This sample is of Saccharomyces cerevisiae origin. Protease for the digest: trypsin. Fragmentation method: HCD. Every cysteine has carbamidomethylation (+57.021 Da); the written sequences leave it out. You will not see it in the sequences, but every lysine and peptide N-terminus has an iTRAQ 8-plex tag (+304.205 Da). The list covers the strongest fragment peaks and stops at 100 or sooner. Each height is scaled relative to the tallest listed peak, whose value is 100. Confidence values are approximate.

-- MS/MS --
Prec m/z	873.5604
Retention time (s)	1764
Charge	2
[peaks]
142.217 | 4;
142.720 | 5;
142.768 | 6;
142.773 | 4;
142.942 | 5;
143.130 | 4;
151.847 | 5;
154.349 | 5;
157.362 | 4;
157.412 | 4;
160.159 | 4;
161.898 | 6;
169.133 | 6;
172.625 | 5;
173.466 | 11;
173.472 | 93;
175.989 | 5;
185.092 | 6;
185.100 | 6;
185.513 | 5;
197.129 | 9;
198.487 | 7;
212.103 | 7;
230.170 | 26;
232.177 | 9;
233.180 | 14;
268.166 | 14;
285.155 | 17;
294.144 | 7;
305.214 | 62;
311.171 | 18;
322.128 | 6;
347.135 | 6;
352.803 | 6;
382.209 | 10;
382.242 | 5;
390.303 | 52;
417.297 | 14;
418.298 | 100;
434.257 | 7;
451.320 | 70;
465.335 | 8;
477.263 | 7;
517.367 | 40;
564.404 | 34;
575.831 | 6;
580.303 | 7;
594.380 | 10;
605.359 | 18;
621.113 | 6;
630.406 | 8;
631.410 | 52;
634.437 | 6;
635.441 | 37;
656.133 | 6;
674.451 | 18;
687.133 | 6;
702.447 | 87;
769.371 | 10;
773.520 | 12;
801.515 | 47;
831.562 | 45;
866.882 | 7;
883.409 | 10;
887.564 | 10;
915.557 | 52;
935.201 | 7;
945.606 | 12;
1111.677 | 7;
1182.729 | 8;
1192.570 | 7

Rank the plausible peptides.
  IVNAVNPVAIK (0.99)

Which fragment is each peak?
451.320 y1 +K; 564.404 y2 +I; 635.441 y3 +A; 831.562 y5 +PV; 945.606 y6 +N; 418.298 b1 +I; 517.367 b2 +V; 631.410 b3 +N; 702.447 b4 +A; 801.515 b5 +V; 915.557 b6 +N; 1111.677 b8 +PV; 390.303 a1; 674.451 a4; 773.520 a5; 887.564 a6; 169.133 int. PV-CO; 197.129 int. PV; 212.103 int. NP; 268.166 int. PVA; 285.155 int. VNA; 311.171 int. VNP; 382.209 int. AVNP; 305.214 intact tag

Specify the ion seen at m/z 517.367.
The signal at m/z 517.367 is annotated b2: the first 2 residues (IV), charge 1+.

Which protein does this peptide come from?
Elongation factor 3A (YEF3, P16521), residues 117 to 127.

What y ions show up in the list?
y1, y2, y3, y5 and y6.

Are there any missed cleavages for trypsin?
No site was missed.